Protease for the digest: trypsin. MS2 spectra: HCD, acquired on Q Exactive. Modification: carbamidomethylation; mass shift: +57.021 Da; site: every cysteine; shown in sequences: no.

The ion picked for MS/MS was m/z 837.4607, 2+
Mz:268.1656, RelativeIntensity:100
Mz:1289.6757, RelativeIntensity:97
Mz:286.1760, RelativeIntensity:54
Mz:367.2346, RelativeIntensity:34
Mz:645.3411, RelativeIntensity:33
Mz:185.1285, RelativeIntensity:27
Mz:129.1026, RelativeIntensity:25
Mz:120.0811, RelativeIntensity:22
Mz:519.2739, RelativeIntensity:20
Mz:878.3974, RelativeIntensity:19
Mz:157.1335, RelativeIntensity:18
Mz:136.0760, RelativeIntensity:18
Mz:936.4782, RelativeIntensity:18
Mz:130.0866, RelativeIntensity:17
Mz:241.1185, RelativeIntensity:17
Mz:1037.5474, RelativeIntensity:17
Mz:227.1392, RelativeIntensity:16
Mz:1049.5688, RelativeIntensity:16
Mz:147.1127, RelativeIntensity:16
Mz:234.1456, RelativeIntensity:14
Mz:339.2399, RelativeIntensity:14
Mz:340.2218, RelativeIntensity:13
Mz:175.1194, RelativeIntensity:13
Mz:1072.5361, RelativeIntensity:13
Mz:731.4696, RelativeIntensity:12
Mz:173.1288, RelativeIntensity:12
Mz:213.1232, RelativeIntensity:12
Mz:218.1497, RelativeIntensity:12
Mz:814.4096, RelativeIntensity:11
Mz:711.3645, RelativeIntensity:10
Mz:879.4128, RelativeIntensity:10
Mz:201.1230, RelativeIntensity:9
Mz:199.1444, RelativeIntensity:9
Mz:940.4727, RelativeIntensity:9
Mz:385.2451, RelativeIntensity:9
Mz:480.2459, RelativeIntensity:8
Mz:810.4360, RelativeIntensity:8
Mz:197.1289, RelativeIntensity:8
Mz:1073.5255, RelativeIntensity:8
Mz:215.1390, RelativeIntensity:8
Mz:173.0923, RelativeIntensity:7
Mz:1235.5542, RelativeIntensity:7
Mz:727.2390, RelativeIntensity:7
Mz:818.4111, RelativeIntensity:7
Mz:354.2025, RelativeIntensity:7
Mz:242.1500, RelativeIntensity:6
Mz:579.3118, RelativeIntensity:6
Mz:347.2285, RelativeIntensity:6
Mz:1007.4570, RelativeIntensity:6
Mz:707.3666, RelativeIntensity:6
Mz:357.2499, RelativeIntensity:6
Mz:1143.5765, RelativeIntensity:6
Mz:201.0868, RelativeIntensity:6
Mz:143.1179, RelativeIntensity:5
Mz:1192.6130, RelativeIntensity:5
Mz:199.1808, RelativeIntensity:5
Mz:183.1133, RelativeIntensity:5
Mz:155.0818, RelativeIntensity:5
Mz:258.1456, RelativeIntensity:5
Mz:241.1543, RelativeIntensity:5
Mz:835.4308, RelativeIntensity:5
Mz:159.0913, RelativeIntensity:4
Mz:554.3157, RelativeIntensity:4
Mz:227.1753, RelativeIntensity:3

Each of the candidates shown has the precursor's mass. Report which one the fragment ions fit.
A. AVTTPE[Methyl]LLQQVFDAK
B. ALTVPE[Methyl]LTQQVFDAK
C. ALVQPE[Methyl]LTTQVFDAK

B

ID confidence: 0.90
Explained peaks:
  120.0811 imm. F
  129.1026 y1-H2O
  130.0866 y1-NH3
  147.1127 y1
  157.1335 a2
  185.1285 b2
  197.1289 int(VP)
  201.1230 y2-NH3
  213.1232 int(PE[Methyl]-CO)
  215.1390 int(LT)
  218.1497 y2
  241.1185 int(PE[Methyl])
  268.1656 b3-H2O
  286.1760 b3
  354.2025 int(PE[Methyl]L)
  357.2499 a4
  367.2346 b4-H2O
  385.2451 b4
  480.2459 y4
  579.3118 y5
  645.3411 y11++
  707.3666 y6
  711.3645 int(PE[Methyl]LTQQ)
  818.4111 y7-NH3
  835.4308 y7
  936.4782 y8
  1049.5688 y9
  1192.6130 y10
  1289.6757 y11